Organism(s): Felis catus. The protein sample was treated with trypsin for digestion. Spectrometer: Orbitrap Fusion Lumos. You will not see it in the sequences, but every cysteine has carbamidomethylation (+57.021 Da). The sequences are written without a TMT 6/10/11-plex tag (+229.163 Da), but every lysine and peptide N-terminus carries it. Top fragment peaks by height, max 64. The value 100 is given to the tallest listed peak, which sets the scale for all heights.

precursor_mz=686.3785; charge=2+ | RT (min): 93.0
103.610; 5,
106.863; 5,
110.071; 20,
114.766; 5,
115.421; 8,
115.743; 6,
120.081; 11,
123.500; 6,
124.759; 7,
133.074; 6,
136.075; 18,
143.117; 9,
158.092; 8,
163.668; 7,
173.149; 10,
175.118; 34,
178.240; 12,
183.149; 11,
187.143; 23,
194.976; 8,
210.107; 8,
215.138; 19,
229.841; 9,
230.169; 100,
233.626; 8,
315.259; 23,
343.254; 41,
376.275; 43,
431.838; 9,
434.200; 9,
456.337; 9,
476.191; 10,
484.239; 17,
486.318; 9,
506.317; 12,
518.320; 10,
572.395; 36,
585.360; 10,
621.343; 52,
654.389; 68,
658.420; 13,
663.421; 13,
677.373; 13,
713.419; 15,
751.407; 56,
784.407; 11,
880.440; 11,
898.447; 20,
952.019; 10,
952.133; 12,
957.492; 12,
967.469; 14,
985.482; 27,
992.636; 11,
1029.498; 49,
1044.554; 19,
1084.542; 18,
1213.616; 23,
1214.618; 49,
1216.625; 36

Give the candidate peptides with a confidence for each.
IYDYNSVIR
Estimated confidence: 0.99

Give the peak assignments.
ion	m/z
whole tag	230.169
y6+	751.407
b3+	621.343
y8+	1029.498
b1+	343.254
y1+	175.118
b6+	985.482
a1+	315.259
b5+	898.447
imm Y	136.075
b7+	1084.542
b6-H2O+	967.469
parent-H2O++	677.373
a6+	957.492
b2+	506.317
b4+	784.407
b5-H2O+	880.440
y1-NH3+	158.092

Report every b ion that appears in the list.
b1, b2, b3, b4, b5, b6 and b7.